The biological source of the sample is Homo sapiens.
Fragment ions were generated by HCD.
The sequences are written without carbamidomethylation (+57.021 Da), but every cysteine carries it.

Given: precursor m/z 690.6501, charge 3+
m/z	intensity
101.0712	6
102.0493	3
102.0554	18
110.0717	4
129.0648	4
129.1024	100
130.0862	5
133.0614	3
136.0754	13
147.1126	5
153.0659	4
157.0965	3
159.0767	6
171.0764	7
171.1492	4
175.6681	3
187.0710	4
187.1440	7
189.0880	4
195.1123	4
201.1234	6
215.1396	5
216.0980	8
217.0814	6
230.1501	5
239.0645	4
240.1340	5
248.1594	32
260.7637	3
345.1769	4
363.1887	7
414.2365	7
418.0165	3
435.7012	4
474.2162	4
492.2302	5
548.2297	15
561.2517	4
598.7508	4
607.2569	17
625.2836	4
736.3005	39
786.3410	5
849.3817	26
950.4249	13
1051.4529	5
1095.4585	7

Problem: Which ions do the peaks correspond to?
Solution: 147.1126 [y1 +K], 248.1594 [y2 +T], 363.1887 [y3 +D], 492.2302 [y4 +E], 607.2569 [y5 +D], 736.3005 [y6 +E], 849.3817 [y7 +I], 950.4249 [y8 +T], 157.0965 [b2 +GV], 414.2365 [b4 +KE], 130.0862 [y1-NH3], 230.1501 [y2-H2O], 345.1769 [y3-H2O], 474.2162 [y4-H2O], 625.2836 [y11-NH3²⁺], 129.1024 [a2], 171.0764 [int. ST-H2O], 187.1440 [int. TI-CO], 189.0880 [int. ST], 215.1396 [int. TI], 216.0980 [int. TN], 217.0814 [int. ES], 102.0554 [imm. E]

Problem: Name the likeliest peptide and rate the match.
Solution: GVKESSESTNTTIEDEDTK
Estimated confidence: confident, 99%

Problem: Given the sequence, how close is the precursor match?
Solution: The calculated m/z comes out at 690.6501, for an error of 0.0 ppm.